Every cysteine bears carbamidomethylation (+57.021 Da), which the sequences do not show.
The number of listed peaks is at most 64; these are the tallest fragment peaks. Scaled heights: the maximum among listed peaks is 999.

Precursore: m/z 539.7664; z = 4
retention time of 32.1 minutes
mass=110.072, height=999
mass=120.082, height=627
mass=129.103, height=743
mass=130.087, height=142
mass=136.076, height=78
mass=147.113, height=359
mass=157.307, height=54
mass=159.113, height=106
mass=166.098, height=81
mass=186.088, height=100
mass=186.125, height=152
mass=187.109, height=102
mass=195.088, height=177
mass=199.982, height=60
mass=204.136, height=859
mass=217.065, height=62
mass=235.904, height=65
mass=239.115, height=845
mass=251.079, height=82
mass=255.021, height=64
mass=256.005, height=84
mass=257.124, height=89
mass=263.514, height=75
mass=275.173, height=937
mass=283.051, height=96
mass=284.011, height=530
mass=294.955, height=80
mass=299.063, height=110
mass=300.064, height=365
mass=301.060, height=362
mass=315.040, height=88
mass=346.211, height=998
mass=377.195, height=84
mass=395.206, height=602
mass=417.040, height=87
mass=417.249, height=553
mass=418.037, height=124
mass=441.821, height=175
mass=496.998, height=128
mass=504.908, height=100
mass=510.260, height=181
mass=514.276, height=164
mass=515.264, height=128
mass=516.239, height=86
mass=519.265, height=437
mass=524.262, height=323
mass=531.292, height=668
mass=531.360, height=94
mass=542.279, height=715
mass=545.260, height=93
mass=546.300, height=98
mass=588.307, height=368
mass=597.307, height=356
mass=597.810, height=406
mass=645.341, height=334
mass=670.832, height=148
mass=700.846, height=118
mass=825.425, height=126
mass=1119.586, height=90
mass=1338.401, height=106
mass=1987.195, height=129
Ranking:
1. HTGVFLSTHGVGM[+15.9949]NGNNAAAGK [0.99]
Modified residues: oxidation on M13
Elemental formula: C90H142N30O30S
Error: +6.3 ppm
Cleavages seen: 13 of 21
Source protein: AN1-type zinc finger protein 4 (ZFAND4, Q86XD8)
Location: 619-640
Order taken from the database: H1-T2, G3-V4, L6-G10, V11-G12, N14-G15
Annotated peaks: imm. H (110.072) | imm. F (120.082) | y1-H2O+ (129.103) | y1-NH3+ (130.087) | y1+ (147.113) | int. NA (186.088) | y2-H2O+ (186.125) | y2-NH3+ (187.109) | int. HG (195.088) | y2+ (204.136) | b2+ (239.115) | int. NAA (257.124) | y3+ (275.173) | y4+ (346.211) | b4-H2O+ (377.195) | b4+ (395.206) | y5+ (417.249) | b10-H2O++ (510.260) | b10++ (519.265) | b5-H2O+ (524.262) | y6+ (531.292) | b5+ (542.279) | b12-H2O++ (588.307) | b12++ (597.307) | b12++ 13C (597.810) | y7+ (645.341) | b13++ (670.832) | b8-H2O+ (825.425)

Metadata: The sample was taken from Homo sapiens. Which fragmentation method? HCD.